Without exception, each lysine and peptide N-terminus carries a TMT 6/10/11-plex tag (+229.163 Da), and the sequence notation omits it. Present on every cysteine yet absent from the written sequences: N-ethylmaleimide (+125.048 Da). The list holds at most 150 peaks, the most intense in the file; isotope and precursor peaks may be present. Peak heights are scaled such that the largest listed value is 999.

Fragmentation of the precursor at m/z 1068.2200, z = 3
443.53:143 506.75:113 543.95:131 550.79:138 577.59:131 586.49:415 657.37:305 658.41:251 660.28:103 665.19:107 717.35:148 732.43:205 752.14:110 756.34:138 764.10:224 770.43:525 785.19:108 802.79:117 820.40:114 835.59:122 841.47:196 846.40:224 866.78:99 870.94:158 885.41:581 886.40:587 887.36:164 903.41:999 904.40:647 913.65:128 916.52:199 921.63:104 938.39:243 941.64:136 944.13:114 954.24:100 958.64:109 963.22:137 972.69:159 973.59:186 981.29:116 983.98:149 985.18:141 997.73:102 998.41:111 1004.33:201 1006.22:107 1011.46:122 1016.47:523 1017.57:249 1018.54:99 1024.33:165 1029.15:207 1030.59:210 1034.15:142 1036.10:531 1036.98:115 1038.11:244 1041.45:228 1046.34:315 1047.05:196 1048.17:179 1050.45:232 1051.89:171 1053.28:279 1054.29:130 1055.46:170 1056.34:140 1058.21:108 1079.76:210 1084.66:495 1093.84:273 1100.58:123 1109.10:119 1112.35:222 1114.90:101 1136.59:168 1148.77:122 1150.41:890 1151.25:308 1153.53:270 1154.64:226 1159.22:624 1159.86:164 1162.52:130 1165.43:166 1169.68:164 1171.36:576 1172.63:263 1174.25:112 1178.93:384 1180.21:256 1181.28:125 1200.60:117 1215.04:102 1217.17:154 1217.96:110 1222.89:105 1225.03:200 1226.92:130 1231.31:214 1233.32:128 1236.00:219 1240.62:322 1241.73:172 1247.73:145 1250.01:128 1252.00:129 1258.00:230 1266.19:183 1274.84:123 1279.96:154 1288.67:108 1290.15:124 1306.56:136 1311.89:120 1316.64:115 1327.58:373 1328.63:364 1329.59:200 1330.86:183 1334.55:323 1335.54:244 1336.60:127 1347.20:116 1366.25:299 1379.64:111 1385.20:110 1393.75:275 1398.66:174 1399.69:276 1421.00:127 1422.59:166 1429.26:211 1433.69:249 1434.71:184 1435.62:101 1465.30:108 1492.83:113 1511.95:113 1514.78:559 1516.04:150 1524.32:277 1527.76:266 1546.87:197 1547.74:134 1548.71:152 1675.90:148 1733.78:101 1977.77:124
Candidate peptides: {"ELGGAIDSGAAYVLEQASSHIGNSTQAAVR with an M+1 precursor": "35%", "ELGGAIDSGAAYVLEQ(+0.98)ASSHIGNSTQAAVR": "30%", "ELGGAIDSGAAYVLEQASSHIGN(+0.98)STQAAVR": "15%", "something unlisted": "20%"}
Identified fragments (top candidate):
657.37: b5
732.43: y7
764.10: y15(2+)
770.43: b6
846.40: y8
885.41: b7
903.41: y9
904.40: y9 iso1
1011.46: b9-H2O
1016.47: y10
1017.57: y10 iso1
1084.66: b20-H2O(2+)
1100.58: b10
1150.41: b21(2+)
1153.53: y11
1154.64: y11 iso1
1159.22: y23(2+)
1178.93: b22(2+)
1240.62: y12
1241.73: y12 iso1
1316.64: b12-H2O
1327.58: y13
1328.63: y13 iso1
1334.55: b12
1335.54: b12 iso1
1393.75: b26(2+)
1398.66: y14
1429.26: b27(2+)
1433.69: b13
1434.71: b13 iso1
1546.87: b14
1547.74: b14 iso1
1675.90: b15

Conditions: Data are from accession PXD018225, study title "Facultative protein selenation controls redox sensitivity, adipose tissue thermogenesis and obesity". In terms of species, the sample is from Mus musculus. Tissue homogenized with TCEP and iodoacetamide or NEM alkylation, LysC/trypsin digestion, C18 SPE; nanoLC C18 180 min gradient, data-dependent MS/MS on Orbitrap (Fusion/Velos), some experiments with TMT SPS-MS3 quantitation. The protein sample was treated with trypsin for digestion. The fragmentation method was CID, and the measurements were made on LTQ Orbitrap Velos. The fragment scans are low resolution (about ±0.5 m/z).